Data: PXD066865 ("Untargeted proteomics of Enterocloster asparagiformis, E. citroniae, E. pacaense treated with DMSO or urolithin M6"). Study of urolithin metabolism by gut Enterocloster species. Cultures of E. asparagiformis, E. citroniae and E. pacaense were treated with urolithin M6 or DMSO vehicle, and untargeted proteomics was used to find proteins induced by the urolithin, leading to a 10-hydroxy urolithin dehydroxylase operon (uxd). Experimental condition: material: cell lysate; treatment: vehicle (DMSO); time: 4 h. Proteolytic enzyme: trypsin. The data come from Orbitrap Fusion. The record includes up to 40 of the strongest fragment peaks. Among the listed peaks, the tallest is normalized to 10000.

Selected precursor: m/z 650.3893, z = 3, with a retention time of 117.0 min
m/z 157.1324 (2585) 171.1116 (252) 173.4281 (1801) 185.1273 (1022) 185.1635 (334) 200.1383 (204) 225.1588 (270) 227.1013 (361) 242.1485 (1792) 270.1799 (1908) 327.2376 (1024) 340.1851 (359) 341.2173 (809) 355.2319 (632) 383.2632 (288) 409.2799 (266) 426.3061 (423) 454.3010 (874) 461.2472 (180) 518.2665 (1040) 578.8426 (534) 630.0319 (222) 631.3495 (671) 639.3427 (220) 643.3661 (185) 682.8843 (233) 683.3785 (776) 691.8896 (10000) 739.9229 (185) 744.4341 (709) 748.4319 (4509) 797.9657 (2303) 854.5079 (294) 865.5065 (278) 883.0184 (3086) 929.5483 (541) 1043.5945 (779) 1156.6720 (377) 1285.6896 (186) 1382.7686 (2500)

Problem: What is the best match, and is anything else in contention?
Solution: AIGLVIPELNGKLIGSAQR (0.99)

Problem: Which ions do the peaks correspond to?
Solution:
  157.1324 a2
  171.1116 internal IG
  185.1273 b2
  227.1013 internal PE
  242.1485 b3
  270.1799 internal GLV
  327.2376 a4
  340.1851 internal IPE
  355.2319 b4
  383.2632 internal IGLV
  426.3061 a5
  454.3010 b5
  461.2472 y4
  518.2665 y5
  578.8426 y11++
  631.3495 y6
  639.3427 internal PELNGK
  643.3661 y12++
  682.8843 y13-H2O++
  683.3785 y13-NH3++
  691.8896 y13++
  739.9229 y14-NH3++
  744.4341 y7
  748.4319 y14++
  797.9657 y15++
  854.5079 y16++
  883.0184 y17++
  929.5483 y9
  1043.5945 y10
  1156.6720 y11
  1382.7686 y13

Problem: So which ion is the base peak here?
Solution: Peak m/z 691.8896 -> y13++: the last 13 residues (PELNGKLIGSAQR), charge 2+.

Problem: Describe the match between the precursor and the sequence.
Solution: The theoretical m/z is 650.3896, which gives an error of -0.4 ppm.

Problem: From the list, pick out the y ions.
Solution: y4, y5, y6, y7, y9, y10, y11, y12, y13, y14, y15, y16 and y17.

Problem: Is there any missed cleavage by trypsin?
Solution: The chain stayed uncut after K12, which makes 1.